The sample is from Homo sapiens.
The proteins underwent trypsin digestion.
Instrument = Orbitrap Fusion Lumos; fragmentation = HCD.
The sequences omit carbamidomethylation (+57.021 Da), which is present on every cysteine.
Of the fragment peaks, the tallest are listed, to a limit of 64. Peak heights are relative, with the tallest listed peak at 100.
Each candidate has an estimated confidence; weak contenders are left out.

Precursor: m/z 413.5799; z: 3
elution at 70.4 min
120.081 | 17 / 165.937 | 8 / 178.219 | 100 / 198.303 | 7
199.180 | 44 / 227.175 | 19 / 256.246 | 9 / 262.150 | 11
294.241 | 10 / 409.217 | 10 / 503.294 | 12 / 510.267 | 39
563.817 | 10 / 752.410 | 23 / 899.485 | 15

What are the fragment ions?
262.15: y2 +SR | 409.22: y3 +F | 510.27: y4 +T | 752.41: y5 +K[GG] | 899.49: y6 +F | 227.18: b2 +LL | 199.18: a2 | 503.29: int. LFK[GG] | 120.08: Imm-F

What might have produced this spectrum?
LLLFK[GG]TFSR (prob. 99%)

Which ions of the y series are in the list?
y2, y3, y4, y5 and y6.